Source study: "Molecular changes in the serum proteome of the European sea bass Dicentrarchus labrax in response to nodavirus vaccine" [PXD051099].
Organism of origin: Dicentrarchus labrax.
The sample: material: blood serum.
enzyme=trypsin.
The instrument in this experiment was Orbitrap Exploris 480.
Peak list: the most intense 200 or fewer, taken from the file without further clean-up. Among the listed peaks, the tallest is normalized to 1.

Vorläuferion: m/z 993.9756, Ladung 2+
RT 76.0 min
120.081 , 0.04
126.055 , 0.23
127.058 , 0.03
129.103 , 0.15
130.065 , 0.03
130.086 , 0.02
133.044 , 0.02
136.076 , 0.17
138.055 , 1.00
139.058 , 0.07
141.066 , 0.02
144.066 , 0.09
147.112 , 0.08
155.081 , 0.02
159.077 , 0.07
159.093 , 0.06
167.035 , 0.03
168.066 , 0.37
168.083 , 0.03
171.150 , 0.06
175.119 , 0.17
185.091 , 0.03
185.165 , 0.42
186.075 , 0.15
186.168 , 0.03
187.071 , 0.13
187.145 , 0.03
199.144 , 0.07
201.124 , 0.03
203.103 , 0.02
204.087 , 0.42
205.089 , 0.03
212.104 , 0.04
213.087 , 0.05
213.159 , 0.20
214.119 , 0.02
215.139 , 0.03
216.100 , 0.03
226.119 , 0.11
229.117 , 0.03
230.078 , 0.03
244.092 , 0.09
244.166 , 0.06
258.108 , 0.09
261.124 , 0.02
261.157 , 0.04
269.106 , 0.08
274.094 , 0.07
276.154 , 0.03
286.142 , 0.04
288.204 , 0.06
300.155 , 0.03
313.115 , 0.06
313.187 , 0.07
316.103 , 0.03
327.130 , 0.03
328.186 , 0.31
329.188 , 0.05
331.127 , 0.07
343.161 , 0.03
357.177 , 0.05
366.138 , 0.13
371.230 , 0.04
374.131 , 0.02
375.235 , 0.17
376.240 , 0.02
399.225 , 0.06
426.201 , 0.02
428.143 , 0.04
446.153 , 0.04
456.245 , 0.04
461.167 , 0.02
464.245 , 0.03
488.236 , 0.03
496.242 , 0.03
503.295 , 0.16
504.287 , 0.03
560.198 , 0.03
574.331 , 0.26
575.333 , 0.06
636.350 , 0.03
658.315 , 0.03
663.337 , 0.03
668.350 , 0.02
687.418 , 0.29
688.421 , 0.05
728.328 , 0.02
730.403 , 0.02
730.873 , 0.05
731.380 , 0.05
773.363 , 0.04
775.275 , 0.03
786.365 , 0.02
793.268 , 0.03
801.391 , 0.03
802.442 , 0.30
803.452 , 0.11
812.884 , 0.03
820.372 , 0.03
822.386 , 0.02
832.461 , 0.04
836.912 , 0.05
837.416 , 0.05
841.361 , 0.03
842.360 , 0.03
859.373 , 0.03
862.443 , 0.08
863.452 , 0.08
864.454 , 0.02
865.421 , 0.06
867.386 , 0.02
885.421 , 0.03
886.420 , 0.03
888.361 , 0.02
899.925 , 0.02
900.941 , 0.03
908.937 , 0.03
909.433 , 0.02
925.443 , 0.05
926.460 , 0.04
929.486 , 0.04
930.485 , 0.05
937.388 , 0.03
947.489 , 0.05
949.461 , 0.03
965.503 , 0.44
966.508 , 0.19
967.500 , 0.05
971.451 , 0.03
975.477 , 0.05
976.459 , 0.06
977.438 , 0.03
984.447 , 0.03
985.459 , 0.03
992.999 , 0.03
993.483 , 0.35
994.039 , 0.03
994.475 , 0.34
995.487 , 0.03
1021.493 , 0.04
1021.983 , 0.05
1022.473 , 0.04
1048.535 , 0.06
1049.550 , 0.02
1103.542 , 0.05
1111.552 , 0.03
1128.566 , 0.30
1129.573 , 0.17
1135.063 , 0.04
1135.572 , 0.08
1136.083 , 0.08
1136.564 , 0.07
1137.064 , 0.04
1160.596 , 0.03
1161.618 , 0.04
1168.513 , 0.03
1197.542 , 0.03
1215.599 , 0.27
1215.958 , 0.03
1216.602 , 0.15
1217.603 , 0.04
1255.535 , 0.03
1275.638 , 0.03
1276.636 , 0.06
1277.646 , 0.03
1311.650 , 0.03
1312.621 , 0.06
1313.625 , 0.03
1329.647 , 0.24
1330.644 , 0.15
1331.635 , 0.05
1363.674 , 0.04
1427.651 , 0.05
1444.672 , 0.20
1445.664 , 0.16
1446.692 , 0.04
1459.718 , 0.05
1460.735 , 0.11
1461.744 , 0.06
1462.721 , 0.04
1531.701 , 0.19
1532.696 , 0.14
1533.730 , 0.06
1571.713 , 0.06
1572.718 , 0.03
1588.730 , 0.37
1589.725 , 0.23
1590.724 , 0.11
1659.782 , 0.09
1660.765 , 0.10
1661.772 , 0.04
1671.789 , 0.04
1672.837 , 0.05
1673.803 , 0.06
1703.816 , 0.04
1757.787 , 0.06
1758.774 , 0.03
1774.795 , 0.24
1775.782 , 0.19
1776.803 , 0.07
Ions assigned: y1 175.119, y2 288.204, y3 375.235, y4 503.295, y5 574.331, y6 687.418, y7 802.442, y8 965.503, y9 1128.566, y10 1215.599, y11 1329.647, y12 1444.672, y13 1531.701, y14 1588.730, y15 1659.782, y16 1774.795, b2 213.159, b3 328.186, b4 399.225, b5 456.245, b9 859.373, y8-H2O 947.489, y9-NH3 1111.552, y11-H2O 1311.650, y11-NH3 1312.621, y12-NH3 1427.651, y14-NH3 1571.713, b9-H2O 841.361, a2 185.165, a4 371.230, int. DA-CO 159.077, int. DA 187.071, int. SL 201.124, int. QS 216.100, int. DL 229.117, int. DN 230.078, int. DAG 244.092, int. VDA 286.142, int. DLA 300.155, int. LAQ 313.187, int. DAGS 331.127, int. VDAG 343.161, int. GSDN 374.131, immonium Y 136.076, a2 13C 186.168, b3 13C 329.188, y3 13C 376.240, y5 13C 575.333, y6 13C 688.421, y7 13C 803.452, b9-H2O 13C 842.360, y8 13C 966.508, y9 13C 1129.573, y10 13C 1216.602, y10 13C2 1217.603, y11-NH3 13C 1313.625, y11 13C 1330.644, y12 13C 1445.664, y13 13C 1532.696, y14-NH3 13C 1572.718, y14 13C 1589.725, y14 13C2 1590.724
Sequence: IVDAGSDNSYYDLAQSLR
Confidence in the match: 99%
Mods: none; Intensity explained: 47%; Cleavages seen: 16 of 17; Observed mass: 1985.937 Da; Order not fixed by the main ion series: I1-V2